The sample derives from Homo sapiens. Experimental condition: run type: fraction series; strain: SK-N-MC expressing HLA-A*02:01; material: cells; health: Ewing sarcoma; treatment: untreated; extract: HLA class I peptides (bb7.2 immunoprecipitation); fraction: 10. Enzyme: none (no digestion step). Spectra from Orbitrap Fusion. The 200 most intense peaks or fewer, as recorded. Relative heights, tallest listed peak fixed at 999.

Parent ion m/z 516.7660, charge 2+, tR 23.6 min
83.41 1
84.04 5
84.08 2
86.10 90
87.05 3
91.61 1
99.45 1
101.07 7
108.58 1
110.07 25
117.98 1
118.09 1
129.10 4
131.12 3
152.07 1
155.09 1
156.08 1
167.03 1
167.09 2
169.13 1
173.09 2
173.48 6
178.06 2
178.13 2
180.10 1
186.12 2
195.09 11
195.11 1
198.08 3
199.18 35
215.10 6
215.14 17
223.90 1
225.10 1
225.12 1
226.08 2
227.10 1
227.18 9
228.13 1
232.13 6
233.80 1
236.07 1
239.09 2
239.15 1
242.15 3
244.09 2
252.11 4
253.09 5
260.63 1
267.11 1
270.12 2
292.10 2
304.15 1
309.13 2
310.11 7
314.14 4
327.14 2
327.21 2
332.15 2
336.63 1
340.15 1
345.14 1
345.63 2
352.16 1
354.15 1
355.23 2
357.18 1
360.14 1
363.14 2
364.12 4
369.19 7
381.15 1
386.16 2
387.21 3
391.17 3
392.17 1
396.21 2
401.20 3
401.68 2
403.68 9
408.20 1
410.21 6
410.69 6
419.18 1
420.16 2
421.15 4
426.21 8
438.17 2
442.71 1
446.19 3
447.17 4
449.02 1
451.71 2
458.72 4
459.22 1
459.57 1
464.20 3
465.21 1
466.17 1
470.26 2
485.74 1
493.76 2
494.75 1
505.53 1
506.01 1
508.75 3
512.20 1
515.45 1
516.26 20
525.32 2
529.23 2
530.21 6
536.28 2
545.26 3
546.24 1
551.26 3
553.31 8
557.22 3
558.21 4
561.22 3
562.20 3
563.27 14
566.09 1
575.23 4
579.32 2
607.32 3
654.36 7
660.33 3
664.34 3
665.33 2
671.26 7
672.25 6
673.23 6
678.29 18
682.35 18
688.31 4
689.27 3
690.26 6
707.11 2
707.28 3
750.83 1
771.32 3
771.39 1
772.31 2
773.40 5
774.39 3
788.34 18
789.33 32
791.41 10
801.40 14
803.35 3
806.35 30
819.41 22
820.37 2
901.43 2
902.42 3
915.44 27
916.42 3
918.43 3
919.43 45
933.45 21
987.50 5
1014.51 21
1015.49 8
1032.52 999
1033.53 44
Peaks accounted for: y1+ 118.09, y2+ 232.13, y3+ 369.19, y4+ 426.21, y5+ 563.27, y6+ 678.29, y7+ 806.35, y7++ 403.68, y8+ 919.43, b2+ 227.18, b3+ 355.23, b4+ 470.26, b5+ 607.32, b6+ 664.34, b7+ 801.40, b7++ 401.20, b8+ 915.44, y2-NH3+ 215.10, y3-NH3+ 352.16, y5-NH3+ 546.24, y7-H2O+ 788.34, y7-NH3+ 789.33, y8-H2O+ 901.43, y8-NH3+ 902.42, y8-NH3++ 451.71, a2+ 199.18, a5+ 579.32, a7+ 773.40, parent+ 1032.52, internal GHN 309.13, internal DHG 310.11, internal HGH 332.15, internal LQD 357.18, internal QDH 381.15, internal QDHG 438.17, internal HGHN 446.19, internal DHGH 447.17, imm. Q-NH3 84.04, imm. L/I 86.10, imm. N 87.05, imm. Q 101.07, imm. H 110.07, parent+ iso1 1033.53
Shortlist: {"ILQDHGHNV": "99%"}
Modified residues: none; Elemental formula: C44H69N15O14; Calculated mass: 1031.5148 Da; Error: +2.5 ppm; Intensity explained: 78%; Backbone bonds with an ion: 8 of 8; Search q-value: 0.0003; Source protein: UDP-glucuronosyltransferase 3A2 (UGT3A2, Q3SY77); Protein positions: 45-53; Protein's organism: Homo sapiens; Neutral mass: 1031.517 Da; Order not fixed by the main ion series: none
Probably mixed in: RVAPEEHPV/2 at m/z 517.28, with y2+ 215.14, b3+ 327.21, b5+ 553.31, b6+ 682.35, b7+ 819.41